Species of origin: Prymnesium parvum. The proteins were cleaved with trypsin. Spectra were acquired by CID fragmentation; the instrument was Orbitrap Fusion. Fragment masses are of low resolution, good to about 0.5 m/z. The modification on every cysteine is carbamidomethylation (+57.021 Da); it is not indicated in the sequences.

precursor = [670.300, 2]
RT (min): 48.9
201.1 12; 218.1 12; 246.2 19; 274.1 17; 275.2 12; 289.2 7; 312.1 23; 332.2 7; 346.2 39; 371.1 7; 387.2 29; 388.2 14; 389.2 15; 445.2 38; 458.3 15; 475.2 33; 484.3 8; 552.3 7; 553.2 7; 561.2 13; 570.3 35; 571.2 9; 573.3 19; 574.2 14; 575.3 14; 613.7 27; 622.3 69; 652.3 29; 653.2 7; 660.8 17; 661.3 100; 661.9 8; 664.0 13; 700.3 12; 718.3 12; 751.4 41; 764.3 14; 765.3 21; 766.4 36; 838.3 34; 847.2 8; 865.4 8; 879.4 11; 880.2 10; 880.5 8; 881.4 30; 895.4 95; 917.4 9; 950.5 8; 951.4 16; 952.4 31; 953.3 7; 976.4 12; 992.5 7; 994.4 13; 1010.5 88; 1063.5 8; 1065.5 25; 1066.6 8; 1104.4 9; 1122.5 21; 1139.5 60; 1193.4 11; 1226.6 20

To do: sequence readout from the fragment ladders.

The precursor ion at m/z 670.300 carries charge 2+, so its neutral mass is 1338.585 Da.

y series, C-terminal end first, starting from the mass of water plus a proton (19.018):
y2 218.1: +199.1 = a gap that could be A + K/Q
y3 289.2: +71.1 = A
y4 346.2: +57.0 = G
y5 475.2: +129.0 = E
y6 622.3: +147.1 = F
y7 751.4: +129.1 = E
y8 838.3: +86.9 = S
y9 895.4: +57.1 = G
y10 1010.5: +115.1 = D
y11 1139.5: +129.0 = E
y12 1226.6: +87.1 = S
Difference between MH+ and the last y ion: 113.0 = L/I

Start at 1.007 (a proton) and follow the b series from the N-terminus:
b2 201.1: +200.1 = a gap that could be A + E, or L/I + S, or T + V
b4 445.2: +244.1 = a gap that could be D + E, or F + P, or L/I + M, or M(+15.99) + P
b ion 718.3: +273.1 = a gap that could be C(+57.02) + L/I, or S + W
b ion 865.4: +147.1 = F
b ion 994.4: +129.0 = E
b ion 1122.5: +128.1 = a gap that could be K/Q, or A + G
b ion 1193.4: +70.9 = A
Final b -> MH+ less water: 128.2 = K/Q

Result: LSEDGSEFEGAAK, 1338.594 Da (calculated). These steps cannot tell L from I or K from Q.

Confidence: 0.99
Explained peaks: b2 = 201.1; y2 = 218.1; y3 = 289.2; b3-18 = 312.1; y4 = 346.2; b4 = 445.2; y5-17 = 458.3; y5 = 475.2; b5-18 = 484.3; a6 or y11-18(2+) = 561.2; y11(2+) = 570.3; y12(2+) = 613.7; y6 = 622.3; p-18(2+) = 661.3; b7-18 = 700.3; b7 = 718.3; y7 = 751.4; y8 = 838.3; b8-18 = 847.2; b8 = 865.4; y9 = 895.4; b9-18 = 976.4; y10-18 = 992.5; b9 = 994.4; y10 = 1010.5; b11-18 = 1104.4; b11 = 1122.5; y11 = 1139.5; b12 = 1193.4; y12 = 1226.6